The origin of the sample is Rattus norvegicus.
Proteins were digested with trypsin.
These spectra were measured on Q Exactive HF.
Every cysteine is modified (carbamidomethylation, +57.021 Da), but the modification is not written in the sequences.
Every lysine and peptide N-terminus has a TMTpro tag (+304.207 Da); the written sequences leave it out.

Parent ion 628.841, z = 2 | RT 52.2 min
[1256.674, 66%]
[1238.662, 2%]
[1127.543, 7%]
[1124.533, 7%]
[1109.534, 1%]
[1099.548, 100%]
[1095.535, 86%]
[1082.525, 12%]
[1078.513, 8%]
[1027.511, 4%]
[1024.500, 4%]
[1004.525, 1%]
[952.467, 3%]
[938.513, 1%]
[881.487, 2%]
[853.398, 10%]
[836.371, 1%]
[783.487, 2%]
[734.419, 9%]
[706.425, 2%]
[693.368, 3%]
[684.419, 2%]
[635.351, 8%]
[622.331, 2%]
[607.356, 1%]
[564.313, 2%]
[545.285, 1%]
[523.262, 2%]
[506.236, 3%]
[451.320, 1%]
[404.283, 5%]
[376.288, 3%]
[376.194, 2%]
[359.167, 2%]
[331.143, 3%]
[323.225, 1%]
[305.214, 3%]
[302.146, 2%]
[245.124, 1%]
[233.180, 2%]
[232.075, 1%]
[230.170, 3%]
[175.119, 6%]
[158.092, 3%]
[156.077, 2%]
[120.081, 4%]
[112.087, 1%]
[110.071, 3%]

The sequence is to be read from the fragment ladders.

The 2+ precursor ion, m/z 628.841, has neutral mass 1255.667 Da.

From the C-terminus, the y series, with water plus one proton (19.018) as its origin:
y1 175.119: +156.101 = R
y? 376.194: +201.075 = tentatively N + S, order unknown
y? 523.262: +147.068 = F
y? 622.331: +99.069 = V
y? 693.368: +71.037 = A
y? 853.398: +160.030 = C(+57.02)
End of the y ladder to MH+: 403.28 = V with the terminal +304.21

b series read N-terminus first; origin at a proton (1.007):
b1 404.283: +403.276 = V with the terminal +304.21
b2 564.313: +160.030 = C(+57.02)
b3 635.351: +71.038 = A
b4 734.419: +99.068 = V
b5 881.487: +147.068 = F
b6 938.513: +57.026 = G
Beyond the last b ion, up to the whole peptide (MH+, less water): 300.15 = a stretch of undetermined residues

Joining the ladders at b 938.513 and y 175.119: 144.05 = tentatively G + S, order unknown

Putting the steps together: VCAVFG[144.05]R. This is not a full sequence.

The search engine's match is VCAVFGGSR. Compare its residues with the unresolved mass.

GS weighs 144.053, for the gap of 144.05.
Its calculated mass is 1255.667 Da, and the precursor gives 1255.667.

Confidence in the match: 99%
Peak assignments: 112.087 = Imm-R-NH3, 120.081 = Imm-F, 158.092 = y1-NH3, 175.119 = y1, 245.124 = y2-NH3, 302.146 = y3-NH3, 305.214 = intact tag, 359.167 = y4-NH3, 376.194 = y4, 376.288 = a1, 404.283 = b1, 506.236 = y5-NH3, 523.262 = y5, 564.313 = b2, 607.356 = a3, 622.331 = y6, 635.351 = b3, 693.368 = y7, 706.425 = a4, 734.419 = b4, 836.371 = y8-NH3, 853.398 = y8, 881.487 = b5, 938.513 = b6, 1256.674 = precursor